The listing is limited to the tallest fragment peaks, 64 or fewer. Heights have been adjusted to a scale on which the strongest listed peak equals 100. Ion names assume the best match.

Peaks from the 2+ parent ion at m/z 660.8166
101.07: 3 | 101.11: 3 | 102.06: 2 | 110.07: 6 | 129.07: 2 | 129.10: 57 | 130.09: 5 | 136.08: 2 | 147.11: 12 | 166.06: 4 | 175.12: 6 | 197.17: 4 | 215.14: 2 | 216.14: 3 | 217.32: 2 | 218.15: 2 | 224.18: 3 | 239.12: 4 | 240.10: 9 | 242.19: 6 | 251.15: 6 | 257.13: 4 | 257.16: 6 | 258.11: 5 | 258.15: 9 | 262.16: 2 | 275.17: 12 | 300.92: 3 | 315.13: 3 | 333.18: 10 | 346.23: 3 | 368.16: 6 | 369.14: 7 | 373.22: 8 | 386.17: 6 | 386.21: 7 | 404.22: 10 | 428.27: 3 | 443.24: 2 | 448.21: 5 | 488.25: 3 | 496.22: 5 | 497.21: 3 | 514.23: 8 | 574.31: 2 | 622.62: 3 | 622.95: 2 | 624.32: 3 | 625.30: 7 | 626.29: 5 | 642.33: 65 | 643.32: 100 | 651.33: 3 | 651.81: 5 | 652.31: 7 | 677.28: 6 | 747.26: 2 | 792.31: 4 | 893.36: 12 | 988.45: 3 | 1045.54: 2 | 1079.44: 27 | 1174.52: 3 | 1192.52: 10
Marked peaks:
ion	m/z
y1 +K	147.11
y3 +GE	333.18
y4 +D	448.21
y6 +ND	677.28
y7 +D	792.31
y8 +T	893.36
y9 +W	1079.44
y10 +L	1192.52
b2 +KL	242.19
b3 +W	428.27
b8	988.45
b10 +GE	1174.52
y1-H2O	129.10
y1-NH3	130.09
y2-H2O	258.15
b2-H2O	224.18
b9-H2O++	514.23
a1	101.11
parent-H2O++	651.81
parent-NH3++	652.31
Imm-E	102.06
Leading candidate: KLWTDNDDGEK
Assignment confidence: 0.99
Not ruled out: -
Mods: none
Elemental formula: C56H85N15O22
Explained intensity: 37%
Source protein: ATP-dependent DNA helicase (pcrA, A0AAW8R718)
Organism: Carnobacterium divergens
Measured neutral mass: 1319.619 Da

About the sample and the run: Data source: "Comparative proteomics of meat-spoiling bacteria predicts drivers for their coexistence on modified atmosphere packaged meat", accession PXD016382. Conditions of this sample: material: bacterial cells; medium: meat simulation medium; time: exponential growth phase. Protein digestion was performed with trypsin. The measurements used Q Exactive HF-X as the mass spectrometer and HCD for fragmentation.